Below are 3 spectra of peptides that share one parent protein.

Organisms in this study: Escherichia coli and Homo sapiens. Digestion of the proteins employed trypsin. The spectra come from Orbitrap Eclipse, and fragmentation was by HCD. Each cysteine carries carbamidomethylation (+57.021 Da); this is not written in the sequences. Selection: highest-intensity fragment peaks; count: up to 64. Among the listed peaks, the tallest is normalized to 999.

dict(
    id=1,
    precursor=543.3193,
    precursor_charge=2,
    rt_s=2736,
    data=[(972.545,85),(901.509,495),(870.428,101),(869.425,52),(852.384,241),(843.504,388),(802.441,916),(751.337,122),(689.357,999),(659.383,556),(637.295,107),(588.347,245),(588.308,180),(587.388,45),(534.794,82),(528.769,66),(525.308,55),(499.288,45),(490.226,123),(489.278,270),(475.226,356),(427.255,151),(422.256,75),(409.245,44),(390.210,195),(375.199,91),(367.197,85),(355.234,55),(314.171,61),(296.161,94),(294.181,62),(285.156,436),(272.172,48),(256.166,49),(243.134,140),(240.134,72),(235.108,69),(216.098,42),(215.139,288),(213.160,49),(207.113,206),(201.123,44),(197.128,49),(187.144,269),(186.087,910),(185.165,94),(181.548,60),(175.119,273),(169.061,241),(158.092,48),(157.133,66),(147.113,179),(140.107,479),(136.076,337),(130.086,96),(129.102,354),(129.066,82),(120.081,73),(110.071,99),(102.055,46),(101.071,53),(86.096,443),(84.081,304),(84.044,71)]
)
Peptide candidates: {"IEK(prop)AVVSQR": 0.90}
Peak labels:
- 175.119: y1
- 390.210: y3
- 489.278: y4
- 588.347: y5
- 659.383: y6
- 843.504: y7
- 422.256: y7++
- 972.545: y8
- 243.134: b2
- 427.255: b3
- 158.092: y1-NH3
- 409.245: b3-H2O
- 215.139: a2
- 355.234: internal K(prop)AV
- 84.044: immonium E-H2O
- 86.096: immonium L/I
- 101.071: immonium Q
- 102.055: immonium E

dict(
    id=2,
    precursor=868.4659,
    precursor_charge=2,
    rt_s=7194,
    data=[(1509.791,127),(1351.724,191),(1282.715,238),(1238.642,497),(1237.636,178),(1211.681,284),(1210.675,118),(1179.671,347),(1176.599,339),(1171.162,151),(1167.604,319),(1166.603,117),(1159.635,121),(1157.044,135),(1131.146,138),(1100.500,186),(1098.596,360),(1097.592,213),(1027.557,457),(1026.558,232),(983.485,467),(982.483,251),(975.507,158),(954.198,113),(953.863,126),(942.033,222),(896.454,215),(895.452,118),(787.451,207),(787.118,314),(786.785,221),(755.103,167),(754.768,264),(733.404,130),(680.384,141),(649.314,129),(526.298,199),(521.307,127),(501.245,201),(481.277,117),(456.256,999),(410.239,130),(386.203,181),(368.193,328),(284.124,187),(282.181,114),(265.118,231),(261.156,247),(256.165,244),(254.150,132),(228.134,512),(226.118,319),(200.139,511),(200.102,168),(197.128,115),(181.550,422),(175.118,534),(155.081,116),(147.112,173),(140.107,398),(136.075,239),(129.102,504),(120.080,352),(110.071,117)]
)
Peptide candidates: {"NLGTIAK(prop)SGTSEFLNK": 0.90}
Peak labels:
- 147.112: y1
- 261.156: y2
- 521.307: y4
- 895.452: y8
- 982.483: y9
- 1166.603: y10
- 1237.636: y11
- 228.134: b2
- 386.203: b4
- 129.102: y1-H2O
- 368.193: b4-H2O
- 481.277: b5-H2O
- 200.139: a2
- 120.080: immonium F

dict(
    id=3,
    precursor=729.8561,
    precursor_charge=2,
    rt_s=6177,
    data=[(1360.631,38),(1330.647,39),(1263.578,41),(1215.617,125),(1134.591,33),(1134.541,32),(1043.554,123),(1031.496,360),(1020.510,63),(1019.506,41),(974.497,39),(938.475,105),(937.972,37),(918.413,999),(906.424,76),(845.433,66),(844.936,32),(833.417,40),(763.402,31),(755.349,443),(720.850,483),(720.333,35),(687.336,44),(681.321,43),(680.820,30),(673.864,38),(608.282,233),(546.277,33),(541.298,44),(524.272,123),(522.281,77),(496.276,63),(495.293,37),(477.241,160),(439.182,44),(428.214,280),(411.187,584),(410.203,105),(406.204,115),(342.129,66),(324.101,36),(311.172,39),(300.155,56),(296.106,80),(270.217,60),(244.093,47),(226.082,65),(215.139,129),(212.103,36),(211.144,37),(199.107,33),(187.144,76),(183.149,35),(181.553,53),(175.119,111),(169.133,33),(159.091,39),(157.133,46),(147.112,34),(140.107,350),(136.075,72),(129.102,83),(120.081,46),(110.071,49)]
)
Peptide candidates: {"QDK(prop)IYFMAGSSR": 0.90}
Peak labels:
- 175.119: y1
- 406.204: y4
- 477.241: y5
- 608.282: y6
- 755.349: y7
- 918.413: y8
- 1031.496: y9
- 1215.617: y10
- 1330.647: y11
- 244.093: b2
- 428.214: b3
- 541.298: b4
- 226.082: b2-H2O
- 410.203: b3-H2O
- 411.187: b3-NH3
- 524.272: b4-NH3
- 687.336: b5-NH3
- 833.417: b6-H2O
- 720.850: parent-H2O++
- 300.155: internal DK(prop)
- 120.081: immonium F
- 136.075: immonium Y

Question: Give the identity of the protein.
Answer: Endoplasmin (HSP90B1, P14625, Homo sapiens).

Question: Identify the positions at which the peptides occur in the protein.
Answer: NLGTIAKSGTSEFLNK (162-177), QDKIYFMAGSSR (535-546), IEKAVVSQR (631-639).

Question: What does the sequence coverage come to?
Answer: 37 of 803 residues; coverage 5%.